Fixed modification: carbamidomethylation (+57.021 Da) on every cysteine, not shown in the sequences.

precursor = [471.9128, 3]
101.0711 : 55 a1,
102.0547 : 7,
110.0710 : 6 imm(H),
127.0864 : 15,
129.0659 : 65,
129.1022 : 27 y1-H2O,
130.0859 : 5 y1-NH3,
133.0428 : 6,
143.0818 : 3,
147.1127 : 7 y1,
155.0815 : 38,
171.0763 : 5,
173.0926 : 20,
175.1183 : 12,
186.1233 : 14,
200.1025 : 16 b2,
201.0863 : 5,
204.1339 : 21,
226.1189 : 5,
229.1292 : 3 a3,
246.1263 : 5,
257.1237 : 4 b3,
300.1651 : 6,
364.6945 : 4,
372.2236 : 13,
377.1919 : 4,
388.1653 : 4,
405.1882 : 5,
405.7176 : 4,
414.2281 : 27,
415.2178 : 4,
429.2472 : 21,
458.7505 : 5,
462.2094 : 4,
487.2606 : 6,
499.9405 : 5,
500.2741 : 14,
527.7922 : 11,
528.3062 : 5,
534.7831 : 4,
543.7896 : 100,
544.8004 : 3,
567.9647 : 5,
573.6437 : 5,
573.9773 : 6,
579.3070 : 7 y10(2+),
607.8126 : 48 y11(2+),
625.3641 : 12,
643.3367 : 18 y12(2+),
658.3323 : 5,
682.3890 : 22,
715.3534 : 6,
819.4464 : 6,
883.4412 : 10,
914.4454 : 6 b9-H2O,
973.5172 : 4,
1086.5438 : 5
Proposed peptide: QAGLRDAGYTPHK
Confidence in the match: 0.90
Alternatives: n/a
Theoretical neutral mass: 1412.7161 Da; Cleavages seen: 4 of 12; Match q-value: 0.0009; From protein: Putative monooxygenase p33MONOX (KIAA1191, Q96A73); Neutral mass: 1412.717 Da; Residues the ladder does not order: L4-H12

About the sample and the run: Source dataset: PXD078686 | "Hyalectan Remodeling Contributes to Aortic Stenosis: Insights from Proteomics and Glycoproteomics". Species: Homo sapiens. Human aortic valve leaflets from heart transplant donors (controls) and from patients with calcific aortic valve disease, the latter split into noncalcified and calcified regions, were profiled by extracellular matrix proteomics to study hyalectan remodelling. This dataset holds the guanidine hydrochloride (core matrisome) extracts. Sample details: material: aortic valve leaflet; extract: 4 M guanidine hydrochloride extract (core matrisome), deglycosylated. Peptides were generated by digestion with trypsin. The fragmentation method was HCD, and the measurements were made on Q Exactive HF.